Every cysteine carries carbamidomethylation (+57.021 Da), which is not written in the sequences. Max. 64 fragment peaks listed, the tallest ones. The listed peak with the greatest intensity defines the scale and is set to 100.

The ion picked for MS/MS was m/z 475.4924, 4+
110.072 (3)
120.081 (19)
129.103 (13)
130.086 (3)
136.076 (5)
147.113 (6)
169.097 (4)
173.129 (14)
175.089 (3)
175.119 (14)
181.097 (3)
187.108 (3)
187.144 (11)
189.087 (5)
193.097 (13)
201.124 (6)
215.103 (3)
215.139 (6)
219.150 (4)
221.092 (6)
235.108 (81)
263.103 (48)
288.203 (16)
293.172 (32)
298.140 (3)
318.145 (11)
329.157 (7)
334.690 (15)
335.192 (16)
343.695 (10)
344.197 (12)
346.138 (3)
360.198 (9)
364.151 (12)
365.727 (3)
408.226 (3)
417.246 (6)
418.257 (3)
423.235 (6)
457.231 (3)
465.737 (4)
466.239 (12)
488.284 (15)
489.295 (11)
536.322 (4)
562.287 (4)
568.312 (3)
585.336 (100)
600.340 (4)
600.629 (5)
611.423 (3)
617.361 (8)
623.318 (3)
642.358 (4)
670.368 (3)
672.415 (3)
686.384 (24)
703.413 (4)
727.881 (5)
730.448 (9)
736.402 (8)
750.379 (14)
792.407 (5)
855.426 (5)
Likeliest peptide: VDTEDVEKKPESFFTK
How sure: 90%
Modified residues: none | Chemical formula: C85H131N19O30 | Precursor error: +5.0 ppm | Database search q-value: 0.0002 | Protein match: SUMO-activating enzyme subunit 1 (Sae1, Q9R1T2) | Location: 114-129 | Measured neutral mass: 1897.940 Da
Annotated peaks: 147.11 -> y1, 855.43 -> y7, 670.37 -> y11 2+, 727.88 -> y12 2+, 792.41 -> y13 2+, 562.29 -> y14 3+, 600.63 -> y15 3+, 215.10 -> b2, 129.10 -> y1-H2O, 130.09 -> y1-NH3, 298.14 -> b3-H2O, 187.11 -> a2, 120.08 -> imm. F
Probable co-eluting peptide: DFTPAELR (2+, m/z 474.74): 175.12 -> y1, 263.10 -> b2, 288.20 -> y2, 364.15 -> b3, 417.25 -> y3, 488.28 -> y4, 585.34 -> y5, 686.38 -> y6

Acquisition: Sample organism: Mus musculus. Sample details: genotype: wild type; health: healthy. Digestion enzyme: trypsin. Fragmentation by HCD; spectra measured on Q Exactive HF-X.